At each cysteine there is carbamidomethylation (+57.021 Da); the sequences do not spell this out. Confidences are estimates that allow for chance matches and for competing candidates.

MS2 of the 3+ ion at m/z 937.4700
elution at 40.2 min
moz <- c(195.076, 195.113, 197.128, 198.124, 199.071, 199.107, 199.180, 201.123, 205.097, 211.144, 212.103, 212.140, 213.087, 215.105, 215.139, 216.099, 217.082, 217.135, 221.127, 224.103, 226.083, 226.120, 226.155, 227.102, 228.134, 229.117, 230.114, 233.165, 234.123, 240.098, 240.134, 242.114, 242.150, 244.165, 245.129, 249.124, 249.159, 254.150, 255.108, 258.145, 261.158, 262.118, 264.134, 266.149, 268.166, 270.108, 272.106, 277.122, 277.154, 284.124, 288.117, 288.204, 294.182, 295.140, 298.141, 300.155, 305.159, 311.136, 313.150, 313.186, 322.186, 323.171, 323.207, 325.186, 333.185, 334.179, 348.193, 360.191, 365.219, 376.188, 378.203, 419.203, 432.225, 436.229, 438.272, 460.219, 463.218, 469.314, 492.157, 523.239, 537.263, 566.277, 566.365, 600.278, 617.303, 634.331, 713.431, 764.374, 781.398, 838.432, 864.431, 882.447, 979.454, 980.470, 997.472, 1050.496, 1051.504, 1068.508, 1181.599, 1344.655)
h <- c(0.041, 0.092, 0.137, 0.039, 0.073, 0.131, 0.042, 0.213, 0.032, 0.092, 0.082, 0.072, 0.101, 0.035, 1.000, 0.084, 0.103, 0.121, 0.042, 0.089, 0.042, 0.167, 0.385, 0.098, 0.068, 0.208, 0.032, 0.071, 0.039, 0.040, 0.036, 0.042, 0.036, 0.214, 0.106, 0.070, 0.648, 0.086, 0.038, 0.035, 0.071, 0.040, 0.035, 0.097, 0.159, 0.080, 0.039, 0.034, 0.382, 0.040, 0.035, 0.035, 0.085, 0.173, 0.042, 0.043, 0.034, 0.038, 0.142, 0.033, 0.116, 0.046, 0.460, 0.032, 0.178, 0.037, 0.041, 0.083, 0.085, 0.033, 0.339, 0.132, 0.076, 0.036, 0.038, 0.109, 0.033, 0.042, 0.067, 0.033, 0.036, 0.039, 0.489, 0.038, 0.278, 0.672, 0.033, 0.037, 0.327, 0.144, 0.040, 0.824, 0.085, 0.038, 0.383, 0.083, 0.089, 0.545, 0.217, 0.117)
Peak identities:
- 322.19: y2
- 436.23: y3
- 634.33: y5
- 781.40: y6
- 882.45: y7
- 997.47: y8
- 1068.51: y9
- 1181.60: y10
- 1344.66: y11
- 229.12: b2
- 305.16: y2-NH3
- 419.20: y3-NH3
- 617.30: y5-NH3
- 764.37: y6-NH3
- 864.43: y7-H2O
- 979.45: y8-H2O
- 1050.50: y9-H2O
- 201.12: a2
- 240.13: internal-VSA-H2O
- 258.15: internal-VSA
- 270.11: internal-ADT-H2O
- 288.12: internal-ADT
- 295.14: internal-PTN-H2O
- 300.16: internal-LAD
- 313.15: internal-PTN
- 348.19: internal-TFV
- 360.19: internal-TLY-H2O
- 378.20: internal-TLY
- 460.22: internal-FPTN
- 463.22: internal-DTFV
- 1051.50: y9-H2O iso1
Proposed sequence: DLQDTFVSAM[Oxidation]KTLYLADTFPTNFR
Confidence: 0.90
Elemental formula: C127H192N30O40S
Precursor error: +8.8 ppm
Intensity explained: 42%
Cleavages seen: 10 of 23
Protein's organism: Homo sapiens
Observed mass: 2809.388 Da

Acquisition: The sample is from Homo sapiens. The sample: material: urinary exosomes. Ions fragmented via HCD.